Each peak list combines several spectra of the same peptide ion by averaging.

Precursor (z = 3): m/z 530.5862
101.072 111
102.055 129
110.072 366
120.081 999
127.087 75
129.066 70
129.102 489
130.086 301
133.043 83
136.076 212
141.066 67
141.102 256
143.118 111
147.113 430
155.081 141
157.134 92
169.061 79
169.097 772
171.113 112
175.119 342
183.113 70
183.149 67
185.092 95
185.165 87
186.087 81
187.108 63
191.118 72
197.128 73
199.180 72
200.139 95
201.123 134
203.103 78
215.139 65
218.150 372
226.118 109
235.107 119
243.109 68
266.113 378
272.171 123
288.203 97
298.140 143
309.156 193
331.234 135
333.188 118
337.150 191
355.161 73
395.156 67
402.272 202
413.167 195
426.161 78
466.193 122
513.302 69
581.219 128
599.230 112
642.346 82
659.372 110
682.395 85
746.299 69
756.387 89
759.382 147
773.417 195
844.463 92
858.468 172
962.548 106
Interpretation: EGPAEDFANQEAIAK, 99%
Intensity explained: 66%
Bond coverage: 9 of 14
Protein match: Chaperone protein HtpG (htpG, P0A6Z3)
Taxon: Escherichia coli
Annotated peaks: 147.113 -> y1, 218.150 -> y2, 331.234 -> y3, 402.272 -> y4, 659.372 -> y6, 773.417 -> y7, 355.161 -> b4, 599.230 -> b6, 746.299 -> b7, 129.102 -> y1-H2O, 130.086 -> y1-NH3, 200.139 -> y2-H2O, 201.123 -> y2-NH3, 513.302 -> y5-H2O, 642.346 -> y6-NH3, 756.387 -> y7-NH3, 169.061 -> b2-H2O, 266.113 -> b3-H2O, 337.150 -> b4-H2O, 466.193 -> b5-H2O, 581.219 -> b6-H2O, 102.055 -> a1, 127.087 -> internal GP-CO, 141.102 -> internal PA-CO, 155.081 -> internal GP, 169.097 -> internal PA, 186.087 -> internal AN, 226.118 -> internal GPA, 243.109 -> internal NQ, 298.140 -> internal PAE, 413.167 -> internal PAED, 101.072 -> imm. Q, 120.081 -> imm. F

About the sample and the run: The biological source of the sample is Escherichia coli. Fragmentation mode: HCD.